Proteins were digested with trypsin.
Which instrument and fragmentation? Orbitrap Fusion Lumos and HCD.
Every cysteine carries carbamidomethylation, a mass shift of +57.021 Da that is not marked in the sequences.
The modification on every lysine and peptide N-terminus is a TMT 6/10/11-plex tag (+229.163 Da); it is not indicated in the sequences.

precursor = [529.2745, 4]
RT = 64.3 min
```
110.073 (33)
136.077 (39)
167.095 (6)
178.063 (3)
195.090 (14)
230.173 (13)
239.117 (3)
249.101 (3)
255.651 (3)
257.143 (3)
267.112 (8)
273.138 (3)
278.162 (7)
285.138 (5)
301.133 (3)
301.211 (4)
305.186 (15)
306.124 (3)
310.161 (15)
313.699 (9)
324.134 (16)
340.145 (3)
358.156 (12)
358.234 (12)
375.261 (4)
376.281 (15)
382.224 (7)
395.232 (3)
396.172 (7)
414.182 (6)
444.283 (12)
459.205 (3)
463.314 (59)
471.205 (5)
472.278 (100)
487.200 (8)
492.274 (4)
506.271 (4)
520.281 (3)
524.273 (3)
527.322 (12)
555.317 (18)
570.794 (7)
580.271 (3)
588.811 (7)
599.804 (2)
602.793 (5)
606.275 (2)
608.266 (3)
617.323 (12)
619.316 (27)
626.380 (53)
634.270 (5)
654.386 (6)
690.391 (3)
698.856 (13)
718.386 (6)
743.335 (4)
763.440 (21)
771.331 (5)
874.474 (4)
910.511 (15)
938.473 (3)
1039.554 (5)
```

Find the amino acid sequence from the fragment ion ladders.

The neutral mass calculated from the precursor m/z 529.2745 and charge 4+ is 2113.069 Da.

y series, reading in from the C-terminus, initial value water plus a proton (19.018):
y1 376.281: +357.263 = K(+229.16)
y2 463.314: +87.033 = S
y3 626.380: +163.066 = Y
y4 763.440: +137.060 = H
y5 910.511: +147.071 = F
y6 1039.554: +129.043 = E
From the last y ion up to MH+: 1074.52 = a gap, left open

b ladder from the N-terminus, baseline proton = 1.007:
b1 301.211: +300.204 = A with the terminal +229.16
b2 358.234: +57.023 = G
b3 472.278: +114.044 = N
b4 619.316: +147.038 = M(+15.99)
b5 718.386: +99.070 = V
b7 938.473: +220.087 = a mass that would fit G + Y

Given the precursor mass, the b ion at 938.473 and the y ion at 1039.554 break bonds that are 137.06 apart: H

Sequence with mass gaps: AGNM[Oxidation]V{220.087}HEFHYSK.

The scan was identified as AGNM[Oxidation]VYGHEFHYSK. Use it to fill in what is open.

220.087: YG, 220.085 by calculation
Calculated mass 2113.046 Da; observed 2113.069 Da.

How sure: 0.99
Annotated peaks: {"110.073": "imm. H", "136.077": "imm. Y", "167.095": "internal GH-28", "195.090": "internal GH", "230.173": "cleaved tag", "239.117": "internal HE-28", "249.101": "internal HE-18", "257.143": "internal FH-28", "267.112": "internal HE", "273.138": "internal HY-28", "285.138": "internal FH", "301.133": "internal HY", "301.211": "b1", "306.124": "internal GHE-18", "324.134": "internal GHE", "358.156": "internal YGH", "358.234": "b2", "376.281": "y1", "382.224": "y4^2", "396.172": "internal HEF-18", "414.182": "internal HEF", "444.283": "a3", "463.314": "y2", "471.205": "internal GHEF", "472.278": "b3", "487.200": "internal YGHE", "520.281": "y6^2", "555.317": "b4-64", "580.271": "b13^3", "588.811": "y7^2", "602.793": "b9^2", "617.323": "y8^2", "619.316": "b4", "626.380": "y3", "654.386": "b5-64", "690.391": "a5", "698.856": "y9^2", "718.386": "b5", "763.440": "y4", "874.474": "b7-64", "910.511": "y5", "938.473": "b7", "1039.554": "y6"}